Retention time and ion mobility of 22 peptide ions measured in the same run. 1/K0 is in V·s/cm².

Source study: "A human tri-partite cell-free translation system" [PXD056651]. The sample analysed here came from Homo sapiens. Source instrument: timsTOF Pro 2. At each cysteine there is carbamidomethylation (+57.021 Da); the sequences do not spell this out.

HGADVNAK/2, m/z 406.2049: 4.0 min, 1/K0 0.772
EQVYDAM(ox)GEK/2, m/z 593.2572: 17.5 min, 1/K0 0.879
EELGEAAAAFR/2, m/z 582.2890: 53.5 min, 1/K0 0.907
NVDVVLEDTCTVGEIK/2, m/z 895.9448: 73.5 min, 1/K0 1.097
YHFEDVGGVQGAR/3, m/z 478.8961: 39.4 min, 1/K0 0.783
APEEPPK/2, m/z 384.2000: 10.5 min, 1/K0 0.692
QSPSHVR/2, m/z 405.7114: 4.7 min, 1/K0 0.747
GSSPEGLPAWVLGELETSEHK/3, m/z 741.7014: 102.6 min, 1/K0 0.918
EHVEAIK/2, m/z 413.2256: 10.7 min, 1/K0 0.780
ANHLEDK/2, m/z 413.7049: 5.8 min, 1/K0 0.757
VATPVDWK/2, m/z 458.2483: 45.9 min, 1/K0 0.773
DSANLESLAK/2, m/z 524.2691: 43.2 min, 1/K0 0.829
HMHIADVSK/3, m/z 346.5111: 15.2 min, 1/K0 0.720
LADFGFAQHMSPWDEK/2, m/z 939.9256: 79.1 min, 1/K0 1.163
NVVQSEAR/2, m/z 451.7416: 11.6 min, 1/K0 0.796
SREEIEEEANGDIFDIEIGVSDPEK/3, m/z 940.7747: 86.7 min, 1/K0 0.989
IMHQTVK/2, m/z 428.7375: 9.1 min, 1/K0 0.767
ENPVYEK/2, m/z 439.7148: 15.5 min, 1/K0 0.776
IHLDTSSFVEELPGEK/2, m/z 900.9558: 76.7 min, 1/K0 1.109
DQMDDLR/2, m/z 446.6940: 25.3 min, 1/K0 0.762
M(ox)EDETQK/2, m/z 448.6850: 1.8 min, 1/K0 0.772
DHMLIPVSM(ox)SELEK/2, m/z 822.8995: 66.3 min, 1/K0 1.060